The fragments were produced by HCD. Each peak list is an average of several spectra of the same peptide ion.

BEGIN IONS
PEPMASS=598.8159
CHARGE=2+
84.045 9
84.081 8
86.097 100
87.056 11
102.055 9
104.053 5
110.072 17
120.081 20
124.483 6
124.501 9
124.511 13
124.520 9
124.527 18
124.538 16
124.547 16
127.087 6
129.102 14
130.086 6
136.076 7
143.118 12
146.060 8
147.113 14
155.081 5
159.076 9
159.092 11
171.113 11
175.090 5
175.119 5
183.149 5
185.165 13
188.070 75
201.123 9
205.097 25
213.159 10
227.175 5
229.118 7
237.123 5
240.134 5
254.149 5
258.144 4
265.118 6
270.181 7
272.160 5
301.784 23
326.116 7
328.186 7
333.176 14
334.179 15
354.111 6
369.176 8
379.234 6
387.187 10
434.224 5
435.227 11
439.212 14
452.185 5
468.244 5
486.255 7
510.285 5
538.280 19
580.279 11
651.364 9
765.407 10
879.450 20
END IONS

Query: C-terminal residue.
Tryptophan (W).

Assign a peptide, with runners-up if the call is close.
AMVHVLNNIW
Posterior probability: 99%
Could also be: -

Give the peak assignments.
- Imm-L/I, 86.097
- Imm-N, 87.056
- Imm-M, 104.053
- Imm-H, 110.072
- Imm-W, 159.092
- a2+, 175.090
- y1+, 205.097
- b4+, 439.212
- a5+, 510.285
- b5+, 538.280
- b6+, 651.364
- b7+, 765.407
- b8+, 879.450